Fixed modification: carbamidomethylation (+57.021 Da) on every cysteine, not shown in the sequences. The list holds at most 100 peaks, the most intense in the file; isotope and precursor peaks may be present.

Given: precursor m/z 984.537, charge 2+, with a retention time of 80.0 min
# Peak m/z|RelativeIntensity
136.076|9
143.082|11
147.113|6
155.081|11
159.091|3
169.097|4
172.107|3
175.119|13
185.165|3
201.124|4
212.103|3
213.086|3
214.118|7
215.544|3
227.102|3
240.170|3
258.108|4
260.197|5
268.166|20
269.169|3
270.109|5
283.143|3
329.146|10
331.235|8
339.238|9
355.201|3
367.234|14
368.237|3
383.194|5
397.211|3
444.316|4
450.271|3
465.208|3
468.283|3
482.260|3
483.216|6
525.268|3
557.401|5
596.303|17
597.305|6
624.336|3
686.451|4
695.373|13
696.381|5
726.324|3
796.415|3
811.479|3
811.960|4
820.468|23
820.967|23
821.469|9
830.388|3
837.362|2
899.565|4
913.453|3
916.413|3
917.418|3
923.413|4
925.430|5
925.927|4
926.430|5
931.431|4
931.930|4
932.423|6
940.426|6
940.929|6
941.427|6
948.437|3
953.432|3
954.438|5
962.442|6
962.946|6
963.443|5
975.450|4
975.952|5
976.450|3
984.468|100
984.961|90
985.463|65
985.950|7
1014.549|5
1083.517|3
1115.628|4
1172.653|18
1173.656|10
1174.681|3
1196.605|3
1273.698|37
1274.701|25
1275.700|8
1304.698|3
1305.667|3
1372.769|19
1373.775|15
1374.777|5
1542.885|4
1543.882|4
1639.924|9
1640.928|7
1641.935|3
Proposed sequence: AAADPGLVTGTDNVELLALK [high]
Modified residues: none | Elemental formula: C86H146N22O30 | Matched intensity: 47% | Observed mass: 1967.059 Da
Explained peaks: 147.113 y1, 260.197 y2, 331.235 y3, 444.316 y4, 557.401 y5, 686.451 y6, 899.565 y8, 1115.628 y10, 1172.653 y11, 1273.698 y12, 1372.769 y13, 1542.885 y15, 1639.924 y16, 820.468 y16(2+), 143.082 b2, 214.118 b3, 329.146 b4, 483.216 b6, 596.303 b7, 695.373 b8, 796.415 b9, 811.960 y16-NH3(2+), 465.208 b6-H2O, 155.081 PG internal, 201.124 VT internal, 213.086 DP internal, 258.108 AAD internal, 268.166 PGL internal, 270.109 DPG internal, 367.234 PGLV internal, 383.194 DPGL internal, 468.283 PGLVT internal, 269.169 PGL internal+i, 368.237 PGLV internal+i, 597.305 b7+i, 696.381 b8+i, 820.967 y16(2+)+i, 821.469 y16(2+)+2i, 1173.656 y11+i, 1274.701 y12+i, 1275.700 y12+2i, 1373.775 y13+i, 1374.777 y13+2i, 1543.882 y15+i, 1640.928 y16+i, 1641.935 y16+2i

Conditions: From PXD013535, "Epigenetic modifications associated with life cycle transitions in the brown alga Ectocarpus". Species: Ectocarpus siliculosus. The sample: strain: Ec32; material: histones from isolated nuclei; extract: acid-extracted histones, SDS-PAGE gel band, protease digest. Digestion protease: trypsin. MS2 spectra: HCD, acquired on Q Exactive HF-X.